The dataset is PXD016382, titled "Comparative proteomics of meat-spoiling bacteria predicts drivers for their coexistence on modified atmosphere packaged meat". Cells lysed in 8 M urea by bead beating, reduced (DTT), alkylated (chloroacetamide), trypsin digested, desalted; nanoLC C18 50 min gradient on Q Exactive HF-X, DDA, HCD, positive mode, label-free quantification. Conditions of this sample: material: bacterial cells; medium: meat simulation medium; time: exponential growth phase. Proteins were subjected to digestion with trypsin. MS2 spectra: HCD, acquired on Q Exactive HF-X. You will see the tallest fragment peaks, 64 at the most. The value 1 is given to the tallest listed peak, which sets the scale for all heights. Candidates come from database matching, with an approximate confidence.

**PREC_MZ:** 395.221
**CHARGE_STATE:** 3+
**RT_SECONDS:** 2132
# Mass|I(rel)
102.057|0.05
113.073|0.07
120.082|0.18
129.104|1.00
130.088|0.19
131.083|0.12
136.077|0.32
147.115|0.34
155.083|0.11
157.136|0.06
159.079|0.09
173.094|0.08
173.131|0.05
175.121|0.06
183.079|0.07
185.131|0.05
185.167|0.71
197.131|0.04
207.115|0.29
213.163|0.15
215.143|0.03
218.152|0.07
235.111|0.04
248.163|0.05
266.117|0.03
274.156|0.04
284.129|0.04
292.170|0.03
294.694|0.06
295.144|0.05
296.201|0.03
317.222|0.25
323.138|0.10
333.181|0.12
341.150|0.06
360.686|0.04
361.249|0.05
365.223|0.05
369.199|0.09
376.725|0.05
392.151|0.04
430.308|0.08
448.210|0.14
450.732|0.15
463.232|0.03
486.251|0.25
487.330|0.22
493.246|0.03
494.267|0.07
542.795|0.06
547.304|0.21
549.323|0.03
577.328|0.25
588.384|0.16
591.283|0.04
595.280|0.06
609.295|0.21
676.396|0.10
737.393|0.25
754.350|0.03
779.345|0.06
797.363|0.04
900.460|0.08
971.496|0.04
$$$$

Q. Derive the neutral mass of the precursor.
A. Taking the proton mass 1.00728 off the m/z and then multiplying by 3 gives 1182.641 Da.

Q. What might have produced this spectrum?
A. VIAYKDEFAK 0.99

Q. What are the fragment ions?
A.
* 129.10 = y1-H2O
* 185.17 = a2
* 147.12 = y1
* 136.08 = Y immonium
* 207.12 = AY-CO internal
* 737.39 = y6
* 486.25 = y8++
* 609.30 = y5
* 130.09 = y1-NH3
* 120.08 = F immonium
* 450.73 = y7++
* 213.16 = b2
* 369.20 = y6++
* 900.46 = y7
* 494.27 = y4
* 218.15 = y2
* 542.80 = y9++
* 157.14 = IA-CO internal
* 365.22 = y3
* 185.13 = IA internal
* 102.06 = E immonium
* 591.28 = y5-H2O
* 392.15 = DEF internal
* 360.69 = y6-NH3++
* 971.50 = y8
* 235.11 = AY internal
* 292.17 = YK internal

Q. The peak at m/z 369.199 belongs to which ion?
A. Identity of m/z 369.199: y6++ - the last 6 residues (KDEFAK), charge 2+.

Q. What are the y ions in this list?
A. y1, y2, y3, y4, y5, y6, y7, y8 and y9.

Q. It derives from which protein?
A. UDP-N-acetylmuramate--L-alanine ligase (murC, A0AB35FX67, Leuconostoc gelidum), residues 352 to 361; it is shared, with other genes numbering 1.

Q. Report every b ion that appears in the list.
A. b2.